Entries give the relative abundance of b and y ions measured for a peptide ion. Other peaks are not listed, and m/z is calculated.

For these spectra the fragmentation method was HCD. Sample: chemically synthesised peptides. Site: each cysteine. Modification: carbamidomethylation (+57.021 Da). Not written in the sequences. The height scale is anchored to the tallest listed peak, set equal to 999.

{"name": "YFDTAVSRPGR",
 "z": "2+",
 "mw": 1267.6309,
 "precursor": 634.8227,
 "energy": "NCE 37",
 "mz": [175.119,286.667,311.139,329.193,336.201,371.720,422.243,426.166,479.757,527.214,553.291,572.326,671.395,742.432,843.480,940.452,958.506,1105.575],
 "int": [250,30,150,380,40,80,999,120,130,40,200,90,100,100,140,120,130,50],
 "annotation": ["y1","y5^2+","b2","y3","y6^2+","y7^2+","y8^2+","b3","y9^2+","b4","y10^2+","y5","y6","y7","y8","b8","y9","y10"]}

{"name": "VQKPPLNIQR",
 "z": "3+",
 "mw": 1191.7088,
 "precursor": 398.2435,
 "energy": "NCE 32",
 "mz": [175.119,227.145,228.134,303.178,370.724,416.262,419.251,453.282,483.298,530.305,547.327,550.335,643.389,740.441,777.462,837.494],
 "int": [140,10,60,110,200,140,999,50,50,350,20,10,130,589,20,779],
 "annotation": ["y1","b4^2+","b2","y2","y6^2+","y3","y7^2+","b4","y8^2+","y4","y9^2+","b5","y5","y6","b7","y7"]}

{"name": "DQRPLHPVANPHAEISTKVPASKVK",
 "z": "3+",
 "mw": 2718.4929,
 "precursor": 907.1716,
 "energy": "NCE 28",
 "mz": [147.113,246.181,374.276,400.194,461.308,472.259,507.778,564.799,610.331,613.325,629.398,681.855,717.373,728.466,747.390,781.895,796.462,838.437,853.483,856.561,881.953,943.511,957.609,987.063,996.524,1014.548,1044.641,1046.058,1128.591,1157.725,1237.667,1286.768],
 "int": [138,241,103,276,103,103,138,517,138,172,896,551,758,276,379,999,723,620,138,172,276,241,172,310,586,138,482,723,551,172,138,172],
 "annotation": ["y1","y2","y3","b3","y4","b8^2+","b9^2+","b10^2+","b5","b11^2+","y6","b12^2+","b13^2+","y7","b6","b14^2+","y15^2+","b15^2+","y16^2+","y8","b16^2+","b8","y9","y19^2+","b18^2+","b9","y10","b19^2+","b10","y11","b23^2+","y12"]}

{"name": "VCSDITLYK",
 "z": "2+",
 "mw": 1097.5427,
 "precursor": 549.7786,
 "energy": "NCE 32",
 "mz": [147.113,260.106,310.176,347.138,423.260,462.165,500.244,524.308,637.392,752.419,839.451,999.482],
 "int": [210,280,230,10,140,10,280,220,170,210,999,490],
 "annotation": ["y1","b2","y2","b3","y3","b4","y8^2+","y4","y5","y6","y7","y8"]}

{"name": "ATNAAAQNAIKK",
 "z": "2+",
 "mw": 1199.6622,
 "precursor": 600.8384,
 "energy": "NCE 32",
 "mz": [147.113,173.092,275.208,287.135,358.172,388.292,422.256,429.209,457.775,459.329,500.246,514.796,565.320,573.372,701.430,772.468,813.385,843.505,914.542,926.469,1028.585],
 "int": [120,210,230,360,290,70,70,100,110,70,50,330,150,140,220,819,40,999,460,20,380],
 "annotation": ["y1","b2","y2","b3","b4","y3","y8^2+","b5","y9^2+","y4","b6","y10^2+","y11^2+","y5","y6","y7","b9","y8","y9","b10","y10"]}

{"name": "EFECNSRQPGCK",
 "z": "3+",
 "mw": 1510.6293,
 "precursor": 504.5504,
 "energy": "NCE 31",
 "mz": [147.113,231.112,277.118,307.143,364.165,373.192,416.708,461.218,473.730,553.745,589.276,618.266,691.801,745.377,832.409,946.452],
 "int": [80,949,30,70,60,70,250,340,410,999,20,819,90,20,30,30],
 "annotation": ["y1","y4^2+","b2","y2","y3","y6^2+","y7^2+","y4","y8^2+","y9^2+","y5","y10^2+","y11^2+","y6","y7","y8"]}

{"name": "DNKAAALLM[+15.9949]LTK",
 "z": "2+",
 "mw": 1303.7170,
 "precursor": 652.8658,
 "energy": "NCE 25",
 "mz": [147.113,248.160,358.172,361.245,429.209,472.747,500.246,508.280,571.283,579.813,595.352,621.364,684.367,734.448,797.452,805.485,876.522,944.487,947.559,1057.571,1158.619],
 "int": [120,70,430,60,370,10,200,110,110,20,290,340,100,230,60,400,699,40,999,50,70],
 "annotation": ["y1","y2","b3","y3","b4","b9^2+","b5","y4","b6","b11^2+","y11^2+","y5","b7","y6","b8","y7","y8","b9","y9","b10","b11"]}

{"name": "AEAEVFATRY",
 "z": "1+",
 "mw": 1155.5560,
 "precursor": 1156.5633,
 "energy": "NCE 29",
 "mz": [201.087,272.124,338.182,401.167,439.230,500.235,510.267,647.304,657.336,718.341,756.404,819.388,885.446,956.484,975.489],
 "int": [120,120,70,360,60,300,100,210,80,160,699,50,70,999,450],
 "annotation": ["b2","b3","y2","b4","y3","b5","y4","b6","y5","b7","y6","b8","y7","y8","b9"]}